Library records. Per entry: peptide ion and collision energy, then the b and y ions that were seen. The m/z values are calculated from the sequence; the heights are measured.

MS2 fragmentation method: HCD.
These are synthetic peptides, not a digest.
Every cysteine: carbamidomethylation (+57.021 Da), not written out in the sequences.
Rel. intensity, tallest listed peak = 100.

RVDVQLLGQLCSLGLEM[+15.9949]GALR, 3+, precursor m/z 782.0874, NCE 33
peak 175.119 25 y1
peak 288.203 10 y2
peak 356.211 21 b6++
peak 371.204 12 b3
peak 412.753 21 b7++
peak 416.262 18 y4
peak 441.264 15 b8++
peak 470.272 13 b4
peak 505.293 10 b9++
peak 561.835 20 b10++
peak 563.297 24 y5
peak 598.331 58 b5
peak 692.340 34 y6
peak 711.415 100 b6
peak 805.424 16 y7
peak 824.499 58 b7
peak 862.445 98 y8
peak 881.520 25 b8
peak 975.529 24 y9
peak 1009.579 92 b9
peak 1062.561 41 y10
peak 1122.663 29 b10
peak 1222.592 35 y11
peak 1282.694 7 b11
peak 1335.676 9 y12
peak 1369.726 11 b12

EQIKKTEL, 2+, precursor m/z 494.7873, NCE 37
peak 132.102 64 y1
peak 258.108 79 b2
peak 261.145 7 y2
peak 362.192 10 y3
peak 364.719 15 b6++
peak 366.237 7 y6++
peak 371.193 7 b3
peak 429.240 60 b7++
peak 490.287 85 y4
peak 618.382 100 y5
peak 627.382 10 b5
peak 728.430 9 b6
peak 731.466 49 y6
peak 857.473 15 b7

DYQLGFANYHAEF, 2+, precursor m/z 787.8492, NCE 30
peak 166.086 14 y1
peak 279.098 66 b2
peak 407.156 97 b3
peak 503.225 51 y4
peak 520.240 15 b4
peak 577.262 9 b5
peak 666.288 16 y5
peak 780.331 23 y6
peak 851.368 44 y7
peak 998.437 20 y8
peak 1055.458 100 y9
peak 1168.542 47 y10
peak 1280.569 6 b11

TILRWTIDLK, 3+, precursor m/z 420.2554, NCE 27
peak 147.113 17 y1
peak 215.139 10 b2
peak 242.666 1 b4++
peak 244.658 1 y4++
peak 260.197 54 y2
peak 295.181 1 y5++
peak 328.223 1 b3
peak 335.705 1 b5++
peak 375.224 4 y3
peak 386.229 1 b6++
peak 388.221 1 y6++
peak 466.272 3 y7++
peak 484.324 1 b4
peak 488.308 3 y4
peak 522.814 100 y8++
peak 579.356 19 y9++
peak 589.356 1 y5
peak 670.404 3 b5
peak 771.451 1 b6
peak 775.435 2 y6
peak 884.535 1 b7
peak 931.536 1 y7
peak 999.562 1 b8

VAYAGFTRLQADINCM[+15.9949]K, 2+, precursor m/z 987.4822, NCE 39
peak 147.113 12 y1
peak 171.113 22 b2
peak 294.148 15 y2
peak 334.176 19 b3
peak 405.213 5 b4
peak 454.179 7 y3
peak 462.235 4 b5
peak 568.222 4 y4
peak 866.452 10 b8
peak 902.429 4 y15++
peak 979.536 5 b9
peak 1107.595 11 b10
peak 1293.659 100 b12
peak 1406.743 4 b13
peak 1520.786 15 b14

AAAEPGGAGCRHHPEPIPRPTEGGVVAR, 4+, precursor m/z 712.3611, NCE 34
peak 143.081 19 b2
peak 175.119 8 y1
peak 214.119 22 b3
peak 343.161 4 b4
peak 525.626 3 y15+++
peak 558.336 3 y6
peak 569.820 4 y11++
peak 571.313 1 y16+++
peak 636.786 1 b13++
peak 674.888 38 y13++
peak 685.313 2 b14++
peak 739.410 3 y14++
peak 741.383 4 y20+++
peak 765.063 3 y21+++
peak 784.070 4 y22+++
peak 787.936 28 y15++
peak 788.426 22 y8
peak 803.077 13 y23+++
peak 835.428 100 y24+++
peak 856.466 1 y16++
peak 878.442 7 y25+++
peak 885.479 3 y9
peak 902.121 11 y26+++
peak 924.995 3 y17++

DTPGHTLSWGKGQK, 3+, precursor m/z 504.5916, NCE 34
peak 147.113 40 y1
peak 217.082 39 b2
peak 259.158 4 y5++
peak 275.171 3 y2
peak 332.193 24 y3
peak 352.198 6 y6++
peak 395.714 6 y7++
peak 452.256 3 y8++
peak 460.288 8 y4
peak 502.780 8 y9++
peak 517.309 32 y5
peak 571.309 29 y10++
peak 599.820 23 y11++
peak 648.346 100 y12++
peak 703.389 14 y6
peak 790.421 23 y7
peak 903.505 12 y8
peak 1004.552 12 y9

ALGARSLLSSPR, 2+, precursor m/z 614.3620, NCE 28
peak 175.119 43 y1
peak 185.128 40 b2
peak 242.150 21 b3
peak 272.172 47 y2
peak 359.204 42 y3
peak 446.236 42 y4
peak 469.288 30 b5
peak 522.301 19 y10++
peak 559.320 35 y5
peak 669.404 11 b7
peak 672.404 26 y6
peak 759.436 80 y7
peak 782.488 51 b8
peak 956.552 100 b10
peak 1053.605 14 b11

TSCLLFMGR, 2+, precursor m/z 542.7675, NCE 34
peak 175.119 8 y1
peak 189.087 13 b2
peak 232.140 12 y2
peak 349.118 11 b3
peak 363.181 20 y3
peak 448.728 2 y7++
peak 462.202 4 b4
peak 510.249 76 y4
peak 575.286 1 b5
peak 623.333 100 y5
peak 736.417 64 y6
peak 896.448 50 y7
peak 983.480 7 y8

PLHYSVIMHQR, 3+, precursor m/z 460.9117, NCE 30
peak 175.119 31 y1
peak 211.144 15 b2
peak 220.622 17 y3++
peak 286.142 17 y4++
peak 299.653 9 b5++
peak 303.178 26 y2
peak 342.684 12 y5++
peak 348.203 19 b3
peak 392.218 4 y6++
peak 435.734 10 y7++
peak 440.236 76 y3
peak 511.266 10 b4
peak 517.266 25 y8++
peak 571.277 100 y4
peak 585.795 53 y9++
peak 598.298 17 b5
peak 642.338 10 y10++
peak 684.361 46 y5
peak 697.367 24 b6
peak 783.429 15 y6
peak 810.451 10 b7
peak 870.461 57 y7
peak 1033.525 25 y8

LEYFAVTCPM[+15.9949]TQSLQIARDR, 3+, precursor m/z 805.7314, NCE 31
peak 175.119 21 y1
peak 243.134 100 b2
peak 290.146 2 y2
peak 406.197 32 b3
peak 543.804 2 y9++
peak 553.266 3 b4
peak 594.328 2 y10++
peak 624.303 6 b5
peak 667.846 1 y11++
peak 716.372 18 y12++
peak 723.371 3 b6
peak 796.388 15 y13++
peak 846.911 50 y14++
peak 896.446 33 y15++
peak 931.964 41 y16++
peak 1005.498 17 y17++
peak 1087.030 11 y18++